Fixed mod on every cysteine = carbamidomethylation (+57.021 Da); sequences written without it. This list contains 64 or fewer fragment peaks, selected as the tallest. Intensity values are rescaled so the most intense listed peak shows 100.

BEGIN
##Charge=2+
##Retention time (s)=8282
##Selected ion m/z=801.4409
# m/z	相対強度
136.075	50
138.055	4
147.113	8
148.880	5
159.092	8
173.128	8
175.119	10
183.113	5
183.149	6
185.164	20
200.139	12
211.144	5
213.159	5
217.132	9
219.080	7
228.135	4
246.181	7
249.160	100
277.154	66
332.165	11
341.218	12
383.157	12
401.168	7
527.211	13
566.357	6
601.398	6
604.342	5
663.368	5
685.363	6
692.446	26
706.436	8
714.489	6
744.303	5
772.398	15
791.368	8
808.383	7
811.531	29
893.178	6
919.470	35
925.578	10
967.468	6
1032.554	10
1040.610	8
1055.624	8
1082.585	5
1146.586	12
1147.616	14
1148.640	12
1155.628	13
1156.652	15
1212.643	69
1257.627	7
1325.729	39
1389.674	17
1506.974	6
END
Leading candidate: IYIGDDNPLT[Formyl]LIVK - 0.85
Molecular formula: C74H120N16O23 | Calculated mass: 1600.8712 Da | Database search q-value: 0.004 | Species: Homo sapiens | Precursor neutral mass: 1600.867 Da
Fragment annotation: y1 at 147.113, y2 at 246.181, y5 at 601.398, y6 at 714.489, y7 at 811.531, y8 at 925.578, y9 at 1040.610, y10 at 1155.628, y11 at 1212.643, y12 at 1325.729, y12^2 at 663.368, b2 at 277.154, b7 at 791.368, a2 at 249.160, int(PL-CO) at 183.149, int(IV-CO) at 185.164, int(PL) at 211.144, int(IV) at 213.159, int(IGDD) at 401.168, int(PLT[Formyl]LI) at 566.357, immonium Y at 136.075

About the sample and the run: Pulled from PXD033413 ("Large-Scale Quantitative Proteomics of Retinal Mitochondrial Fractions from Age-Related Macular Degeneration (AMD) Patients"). Sample source (organism): Homo sapiens. Protein cleavage by trypsin. Tandem mass spectra were obtained on Orbitrap Fusion Lumos.